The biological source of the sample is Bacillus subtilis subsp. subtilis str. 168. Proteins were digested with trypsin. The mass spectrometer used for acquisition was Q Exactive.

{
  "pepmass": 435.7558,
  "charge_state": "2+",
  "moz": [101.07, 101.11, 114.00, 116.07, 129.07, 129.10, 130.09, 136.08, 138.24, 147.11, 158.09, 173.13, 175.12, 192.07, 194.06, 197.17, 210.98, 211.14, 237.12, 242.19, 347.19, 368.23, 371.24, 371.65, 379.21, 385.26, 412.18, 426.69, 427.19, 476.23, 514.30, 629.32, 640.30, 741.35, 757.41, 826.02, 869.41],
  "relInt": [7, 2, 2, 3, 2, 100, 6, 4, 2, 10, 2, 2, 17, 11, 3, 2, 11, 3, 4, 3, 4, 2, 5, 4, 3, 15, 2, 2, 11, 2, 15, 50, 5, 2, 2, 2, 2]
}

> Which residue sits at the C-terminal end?
Arginine, symbol R.

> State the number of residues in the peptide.
Residues: 7.

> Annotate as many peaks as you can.
175.12 -> y(1), 385.26 -> y(3), 514.30 -> y(4), 629.32 -> y(5), 757.41 -> y(6), 379.21 -> y(6)(2+), 242.19 -> b(2), 158.09 -> y(1)-17, 368.23 -> y(3)-17, 101.11 -> immonium K

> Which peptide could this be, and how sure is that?
LKDEPLR
Match confidence: secure